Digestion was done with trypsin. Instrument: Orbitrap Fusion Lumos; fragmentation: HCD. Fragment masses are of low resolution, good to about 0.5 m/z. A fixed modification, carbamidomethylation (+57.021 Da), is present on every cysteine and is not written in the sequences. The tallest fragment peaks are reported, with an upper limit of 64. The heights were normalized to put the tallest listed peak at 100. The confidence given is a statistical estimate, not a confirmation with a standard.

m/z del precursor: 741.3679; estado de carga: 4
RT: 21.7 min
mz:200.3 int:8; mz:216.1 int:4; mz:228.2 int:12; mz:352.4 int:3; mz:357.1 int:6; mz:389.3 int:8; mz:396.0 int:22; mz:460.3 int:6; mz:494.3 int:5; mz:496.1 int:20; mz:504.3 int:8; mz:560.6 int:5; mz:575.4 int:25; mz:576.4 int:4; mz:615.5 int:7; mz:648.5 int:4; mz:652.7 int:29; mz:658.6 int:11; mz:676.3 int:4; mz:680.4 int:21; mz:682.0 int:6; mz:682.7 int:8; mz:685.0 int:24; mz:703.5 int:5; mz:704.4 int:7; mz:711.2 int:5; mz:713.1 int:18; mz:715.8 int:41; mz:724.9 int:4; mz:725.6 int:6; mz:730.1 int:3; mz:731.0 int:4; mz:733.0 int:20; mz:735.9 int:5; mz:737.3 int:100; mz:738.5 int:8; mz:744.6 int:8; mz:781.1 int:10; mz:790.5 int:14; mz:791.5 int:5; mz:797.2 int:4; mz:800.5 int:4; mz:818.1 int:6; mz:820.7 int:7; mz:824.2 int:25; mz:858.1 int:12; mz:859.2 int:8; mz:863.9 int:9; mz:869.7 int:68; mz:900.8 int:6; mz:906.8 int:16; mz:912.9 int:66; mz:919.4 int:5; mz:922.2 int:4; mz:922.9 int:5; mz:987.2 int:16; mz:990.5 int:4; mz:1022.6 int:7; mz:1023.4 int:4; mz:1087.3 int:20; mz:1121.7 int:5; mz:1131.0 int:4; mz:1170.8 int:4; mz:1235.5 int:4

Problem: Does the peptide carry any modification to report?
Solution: No modification to report.

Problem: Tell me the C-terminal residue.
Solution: That is arginine (R).

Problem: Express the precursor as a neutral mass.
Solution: 2961.442 Da, obtained as 4 × (m/z − 1.00728).

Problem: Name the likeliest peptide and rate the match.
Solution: NLEHENTILREHLDEEAESKADLTR
Match probability: 0.99

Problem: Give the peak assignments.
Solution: 228.2 (b2+) | 352.4 (y6++) | 357.1 (b3+) | 389.3 (y3+) | 396.0 (y7++) | 460.3 (y8++) | 494.3 (b4+) | 496.1 (y9++) | 504.3 (y4+) | 575.4 (y5+) | 576.4 (y5+ iso1) | 658.6 (b16+++) | 703.5 (y6+) | 737.3 (b6+) | 738.5 (b6+ iso1) | 781.1 (y20+++) | 790.5 (y7+) | 800.5 (b13++) | 858.1 (b14++) | 869.7 (y22+++) | 906.8 (y23-H2O+++ or y23-NH3+++) | 912.9 (y23+++) | 919.4 (y8+) | 987.2 (b16++) | 990.5 (y9+) | 1022.6 (b17++) | 1087.3 (b18++) | 1170.8 (y20++)

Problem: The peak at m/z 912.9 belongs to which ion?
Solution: The signal at m/z 912.9 corresponds to y23+++, namely the last 23 residues (EHENTILREHLDEEAESKADLTR), charge 3+.